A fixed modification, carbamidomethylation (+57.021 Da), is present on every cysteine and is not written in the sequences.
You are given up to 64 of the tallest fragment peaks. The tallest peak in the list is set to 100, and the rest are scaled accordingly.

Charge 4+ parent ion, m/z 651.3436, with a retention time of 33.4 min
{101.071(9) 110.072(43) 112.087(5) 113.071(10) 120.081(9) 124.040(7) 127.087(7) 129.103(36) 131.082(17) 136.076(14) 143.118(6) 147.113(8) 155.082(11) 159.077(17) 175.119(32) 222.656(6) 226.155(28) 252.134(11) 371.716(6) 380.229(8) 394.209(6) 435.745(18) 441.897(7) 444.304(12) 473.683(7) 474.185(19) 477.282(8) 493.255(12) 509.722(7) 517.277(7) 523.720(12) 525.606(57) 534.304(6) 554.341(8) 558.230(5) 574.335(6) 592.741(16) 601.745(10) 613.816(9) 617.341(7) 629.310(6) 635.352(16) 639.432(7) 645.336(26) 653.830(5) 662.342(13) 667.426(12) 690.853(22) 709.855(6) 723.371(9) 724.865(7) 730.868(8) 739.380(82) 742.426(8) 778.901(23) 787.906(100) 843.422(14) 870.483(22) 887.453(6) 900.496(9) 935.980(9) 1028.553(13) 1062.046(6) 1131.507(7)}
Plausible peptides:
#1 GTPKPPGPPAQPPGPPNASSNPDLRR | 90%
Molecular formula: C113H180N36O35
Calculated mass: 2601.3412 Da
Share of listed intensity explained: 62%
Protein's organism: Homo sapiens
Precursor neutral mass: 2601.345 Da
Residues the ladder does not order: G1-T2, P3-G7, P16-D23, L24-R25
Assigned peaks: imm(Q) = 101.071; imm(R-17) = 112.087; int PG-28 = 127.087; a2 = 131.082; int PG = 155.082; b2 = 159.077; y1 = 175.119; y3(2+) = 222.656; int PK = 226.155; int PPG = 252.134; int KPPG = 380.229; int PPAQ = 394.209; y12(3+) = 441.897; y3 = 444.304; int PKPPG = 477.282; y14(3+) = 493.255; int PPGPPA = 517.277; y15(3+) = 525.606; int PKPPGP = 574.335; y11(2+) = 613.816; b7-18 = 617.341; b7 = 635.352; y12-17(2+) = 653.830; y12(2+) = 662.342; y13(2+) = 690.853; y14-17(2+) = 730.868; y14(2+) = 739.380; y15-18(2+) = 778.901; y15(2+) = 787.906; y16-17(2+) = 843.422; y17(2+) = 887.453; b10 = 900.496; y18(2+) = 935.980; b11 = 1028.553

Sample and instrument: The material is from Homo sapiens. Conditions of this sample: strain: HEK293; material: cells; fraction: 04. Digestion enzyme: trypsin. Fragmentation | HCD.